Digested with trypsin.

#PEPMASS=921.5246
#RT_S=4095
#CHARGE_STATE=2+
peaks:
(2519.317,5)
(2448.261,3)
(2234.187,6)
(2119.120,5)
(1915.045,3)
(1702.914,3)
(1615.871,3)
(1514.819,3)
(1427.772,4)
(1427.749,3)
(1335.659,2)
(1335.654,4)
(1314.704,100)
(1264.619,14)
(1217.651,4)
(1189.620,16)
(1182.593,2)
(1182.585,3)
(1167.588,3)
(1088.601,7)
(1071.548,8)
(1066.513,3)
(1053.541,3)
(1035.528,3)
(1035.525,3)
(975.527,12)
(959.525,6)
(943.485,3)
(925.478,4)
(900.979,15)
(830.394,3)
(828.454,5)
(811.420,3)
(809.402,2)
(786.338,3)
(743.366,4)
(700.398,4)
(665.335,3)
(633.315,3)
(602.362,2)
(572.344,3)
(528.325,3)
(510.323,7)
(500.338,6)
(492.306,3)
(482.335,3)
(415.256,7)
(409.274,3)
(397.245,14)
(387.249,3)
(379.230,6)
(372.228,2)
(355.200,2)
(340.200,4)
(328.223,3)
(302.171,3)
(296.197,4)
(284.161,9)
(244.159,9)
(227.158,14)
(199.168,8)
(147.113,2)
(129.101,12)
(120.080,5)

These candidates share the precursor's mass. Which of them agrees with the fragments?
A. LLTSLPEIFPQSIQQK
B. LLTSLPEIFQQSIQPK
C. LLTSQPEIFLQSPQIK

Choice B (LLTSLPEIFQQSIQPK).

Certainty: almost certain
What each peak is: 147.113 (y1 +K), 372.228 (y3 +QP), 572.344 (y5 +SI), 700.398 (y6 +Q), 828.454 (y7 +Q), 975.527 (y8 +F), 1088.601 (y9 +I), 1217.651 (y10 +E), 1314.704 (y11 +P), 1514.819 (y13 +SL), 1615.871 (y14 +T), 328.223 (b3 +LLT), 415.256 (b4 +S), 129.101 (y1-H2O), 355.200 (y3-NH3), 397.245 (b4-H2O), 510.323 (b5-H2O), 284.161 (int LTS-H2O), 302.171 (int LTS), 743.366 (int PEIFQQ), 120.080 (imm. F)